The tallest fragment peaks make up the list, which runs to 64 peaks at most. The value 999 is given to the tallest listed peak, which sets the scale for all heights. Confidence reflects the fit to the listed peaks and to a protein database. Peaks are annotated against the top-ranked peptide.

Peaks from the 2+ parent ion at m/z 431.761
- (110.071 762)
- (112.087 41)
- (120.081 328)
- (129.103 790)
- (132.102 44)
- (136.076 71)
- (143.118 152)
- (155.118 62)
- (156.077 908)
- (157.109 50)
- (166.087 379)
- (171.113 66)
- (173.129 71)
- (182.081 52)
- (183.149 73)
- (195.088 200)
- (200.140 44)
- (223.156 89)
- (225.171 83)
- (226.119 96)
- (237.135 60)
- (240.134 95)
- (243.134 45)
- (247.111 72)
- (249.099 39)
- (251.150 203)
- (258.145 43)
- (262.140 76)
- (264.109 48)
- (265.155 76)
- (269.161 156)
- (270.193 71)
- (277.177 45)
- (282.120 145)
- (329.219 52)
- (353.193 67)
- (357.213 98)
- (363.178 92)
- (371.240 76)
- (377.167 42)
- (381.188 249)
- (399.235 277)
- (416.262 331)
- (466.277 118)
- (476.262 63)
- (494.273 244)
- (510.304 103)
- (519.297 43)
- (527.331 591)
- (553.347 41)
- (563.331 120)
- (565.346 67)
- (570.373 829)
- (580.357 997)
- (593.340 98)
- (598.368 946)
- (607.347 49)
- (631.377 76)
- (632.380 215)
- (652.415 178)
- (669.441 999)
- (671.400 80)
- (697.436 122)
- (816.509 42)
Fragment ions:
m/z 166.09: y1
m/z 265.16: y2
m/z 270.19: b2
m/z 399.24: b3
m/z 527.33: b4
m/z 598.37: b5
m/z 697.44: b6
m/z 510.30: b4-NH3
m/z 580.36: b5-H2O
m/z 371.24: a3
m/z 570.37: a5
m/z 669.44: a6
m/z 112.09: R-NH3 immonium
m/z 120.08: F immonium
Suggested sequence: RIEKAVF
Confidence in the match: confident, 99%
Chemical formula: C40H67N11O10 | Explained intensity: 45% | Backbone bonds with an ion: 5 of 6 | Protein: Probable isocitrate dehydrogenase [NAD] subunit alpha, mitochondrial (idha-1, Q93714) | Protein positions: 318-324 | Measured neutral mass: 861.507 Da | Order taken from the database: R1-I2

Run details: The sample derives from Caenorhabditis elegans. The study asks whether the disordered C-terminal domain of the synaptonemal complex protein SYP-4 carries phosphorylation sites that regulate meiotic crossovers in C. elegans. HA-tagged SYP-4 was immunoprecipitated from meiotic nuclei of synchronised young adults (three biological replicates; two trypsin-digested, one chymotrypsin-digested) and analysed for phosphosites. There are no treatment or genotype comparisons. Recorded for this sample: strain: syp-4::ha(ie29); gfp::cosa-1(meIs8); genotype: HA-tagged SYP-4, GFP-tagged COSA-1; material: meiotic nuclei from germline; time: young adult (48 hours after L1); medium: peptone-enriched nematode growth medium with E. coli OP50; treatment: bait: anti-HA antibody (SYP-4::HA); extract: anti-HA immunoprecipitation, in-gel digestion. Protease used: chymotrypsin.